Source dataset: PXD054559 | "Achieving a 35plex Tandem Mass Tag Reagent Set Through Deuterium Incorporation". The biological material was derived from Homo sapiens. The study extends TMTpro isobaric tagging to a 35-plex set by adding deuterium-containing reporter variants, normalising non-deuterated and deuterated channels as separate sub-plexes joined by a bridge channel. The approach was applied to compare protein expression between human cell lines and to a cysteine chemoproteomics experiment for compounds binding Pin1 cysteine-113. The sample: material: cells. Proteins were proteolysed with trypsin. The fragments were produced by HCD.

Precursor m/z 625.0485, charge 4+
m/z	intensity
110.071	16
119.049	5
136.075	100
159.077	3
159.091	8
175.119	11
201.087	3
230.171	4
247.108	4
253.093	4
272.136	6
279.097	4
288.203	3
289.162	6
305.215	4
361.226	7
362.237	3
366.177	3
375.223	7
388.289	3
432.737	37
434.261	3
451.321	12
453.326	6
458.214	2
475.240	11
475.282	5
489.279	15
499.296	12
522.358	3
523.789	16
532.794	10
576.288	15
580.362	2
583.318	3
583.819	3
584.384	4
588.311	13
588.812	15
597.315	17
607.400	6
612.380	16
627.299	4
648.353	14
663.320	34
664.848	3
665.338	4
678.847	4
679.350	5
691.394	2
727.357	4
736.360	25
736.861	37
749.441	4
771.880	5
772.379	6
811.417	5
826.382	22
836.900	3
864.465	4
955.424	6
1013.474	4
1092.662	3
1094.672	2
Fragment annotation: 136.08 = immonium Y | 736.86 = b10 2+ M+1 | 432.74 = b5 2+ | 663.32 = y5 | 736.36 = b10 2+ | 826.38 = y6 | 597.32 = b8 2+ | 612.38 = b3 | 110.07 = immonium H | 523.79 = b7-H2O 2+ | 576.29 = y4 | 588.81 = b8-H2O 2+ M+1 | 489.28 = b6 2+ | 588.31 = b8-H2O 2+ | 499.30 = b2 | 175.12 = y1 | 475.24 = y3 | 532.79 = b7 2+ | 159.09 = immonium W | 375.22 = b4 2+ | 955.42 = y7 | 772.38 = b11 2+ M+1 | 272.14 = y2-NH3 | 289.16 = y2 | 679.35 = b9 2+ M+1 | 771.88 = b11 2+ | 305.22 = tag ion | 864.47 = b5 | 253.09 = int(HD) | 749.44 = b4 | 584.38 = a3 | 678.85 = b9 2+ | 279.10 = int(YD) | 727.36 = b10-H2O 2+ | 201.09 = int(AE) | 362.24 = b1 | 366.18 = int(LHD) | 458.21 = y3-NH3
Possible sequences:
1) [TMTpro]-GHLHDLSEYDAEYSTWNR (confident, 99%)
Formula: C104[13C]7H158N28[15N]2O36; Cleavages seen: 17 of 17; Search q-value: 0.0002; Protein's organism: Homo sapiens; Stretches of unproven order: none